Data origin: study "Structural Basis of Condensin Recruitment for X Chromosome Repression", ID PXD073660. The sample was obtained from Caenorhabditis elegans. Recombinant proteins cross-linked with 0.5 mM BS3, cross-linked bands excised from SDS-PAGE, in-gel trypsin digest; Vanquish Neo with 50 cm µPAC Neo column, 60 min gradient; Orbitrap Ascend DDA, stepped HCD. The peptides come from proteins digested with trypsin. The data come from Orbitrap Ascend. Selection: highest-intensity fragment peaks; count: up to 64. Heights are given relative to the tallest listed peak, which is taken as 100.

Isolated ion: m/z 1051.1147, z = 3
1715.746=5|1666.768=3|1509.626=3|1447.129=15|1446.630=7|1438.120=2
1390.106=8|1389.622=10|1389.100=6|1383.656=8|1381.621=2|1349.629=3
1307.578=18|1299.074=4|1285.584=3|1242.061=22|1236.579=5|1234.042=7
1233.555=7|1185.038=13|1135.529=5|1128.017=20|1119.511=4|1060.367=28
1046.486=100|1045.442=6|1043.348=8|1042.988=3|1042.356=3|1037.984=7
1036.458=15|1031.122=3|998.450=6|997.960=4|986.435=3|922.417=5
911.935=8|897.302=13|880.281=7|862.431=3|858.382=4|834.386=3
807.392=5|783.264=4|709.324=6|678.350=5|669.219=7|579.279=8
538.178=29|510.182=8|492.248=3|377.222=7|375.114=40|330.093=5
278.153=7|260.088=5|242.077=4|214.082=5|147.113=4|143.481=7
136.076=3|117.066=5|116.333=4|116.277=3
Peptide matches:
* [Carbamidomethyl]-SDDYMNNYPGDRPADFTVNDEVSDVMK (0.75)
Observed mass: 3150.322 Da
Fragment assignments: y19++ 1046.486 | b3 375.114 | b4 538.178 | b8 1060.367 | y22++ 1242.061 | y20++ 1128.017 | y23++ 1307.578 | y9 1036.458 | y25++ 13C 1447.129 | y21++ 1185.038 | b7 897.302 | a4 510.182 | b8-NH3 1043.348 | y12 1383.656 | y16++ 911.935 | y5 579.279 | y2 278.153 | y22-NH3++ 1233.555 | b7-NH3 880.281 | y25++ 1446.630 | y3 377.222 | b5 669.219 | parent-NH3+++ 1045.442 | y24++ 1389.100 | y10 1135.529 | a1 117.066 | y11 1236.579 | b2 260.088 | y7 807.392 | y8 922.417 | y6 678.350 | b2-H2O 242.077 | b6 783.264 | y1 147.113 | y18++ 997.960 | y20-NH3++ 1119.511 | y23-NH3++ 1299.074 | b8-H2O 1042.356 | imm. Y 136.076 | y4 492.248 | y15 1666.768 | y25-NH3++ 1438.120